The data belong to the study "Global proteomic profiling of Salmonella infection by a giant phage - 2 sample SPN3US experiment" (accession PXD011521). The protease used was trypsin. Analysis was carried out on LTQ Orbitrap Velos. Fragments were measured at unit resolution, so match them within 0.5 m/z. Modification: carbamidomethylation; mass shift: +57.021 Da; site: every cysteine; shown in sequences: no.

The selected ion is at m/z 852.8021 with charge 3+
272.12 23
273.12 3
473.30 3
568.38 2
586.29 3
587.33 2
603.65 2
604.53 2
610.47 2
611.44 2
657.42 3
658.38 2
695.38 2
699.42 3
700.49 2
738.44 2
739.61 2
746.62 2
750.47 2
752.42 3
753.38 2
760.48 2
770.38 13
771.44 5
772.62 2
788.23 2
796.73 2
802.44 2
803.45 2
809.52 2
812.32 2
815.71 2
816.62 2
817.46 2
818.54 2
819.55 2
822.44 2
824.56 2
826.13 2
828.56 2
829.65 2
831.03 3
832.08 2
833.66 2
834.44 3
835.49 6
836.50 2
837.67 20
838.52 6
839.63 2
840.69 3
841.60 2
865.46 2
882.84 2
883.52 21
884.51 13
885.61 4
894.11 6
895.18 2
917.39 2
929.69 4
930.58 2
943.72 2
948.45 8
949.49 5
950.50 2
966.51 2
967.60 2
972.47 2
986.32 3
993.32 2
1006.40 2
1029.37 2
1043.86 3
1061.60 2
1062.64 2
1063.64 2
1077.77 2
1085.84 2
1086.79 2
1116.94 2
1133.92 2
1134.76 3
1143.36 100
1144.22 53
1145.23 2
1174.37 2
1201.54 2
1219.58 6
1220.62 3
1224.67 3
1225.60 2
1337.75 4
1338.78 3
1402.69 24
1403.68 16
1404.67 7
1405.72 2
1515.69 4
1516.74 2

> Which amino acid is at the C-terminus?
Arginine (R)

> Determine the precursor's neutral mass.
M = (m/z − 1.00728) × 3 = 2555.384 Da.

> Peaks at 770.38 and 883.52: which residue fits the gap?
A gap of 113.14 fits leucine or isoleucine (L/I), residue mass 113.08.

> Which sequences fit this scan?
1) LPLFDLAIPTE(+14.02)LPGVDTHILDPR (prob. 90%)

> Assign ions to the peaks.
1143.36: b_21++; 272.12: y_2+; 883.52: b_8+; 837.67: y_15++; 770.38: b_7+; 884.51: b_8+ isotope; 948.45: y_8-H2O+; 1219.58: y_11+; 894.11: y_16++; 771.44: b_7+ isotope; 1337.75: b_12+; 929.69: y_17++; 834.44: y_7-NH3+; 1220.62: y_11+ isotope; 699.42: b_6+; 1224.67: b_11+; 752.42: b_7-H2O+; 586.29: b_5+; 1338.78: b_12+ isotope; 610.47: y_11++; 738.44: y_13++; 753.38: b_7-H2O+ isotope; 1225.60: b_11+ isotope; 700.49: b_6+ isotope

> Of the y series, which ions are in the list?
y2, y11, y13, y15, y16 and y17.

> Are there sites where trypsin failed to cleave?
No, none.

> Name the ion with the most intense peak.
You are looking at b_21++ at m/z 1143.36, which corresponds to the first 21 residues (LPLFDLAIPTELPGVDTHILD), charge 2+.

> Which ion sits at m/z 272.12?
The identity of the m/z 272.12 peak is y_2+: the last 2 residues (PR), charge 1+.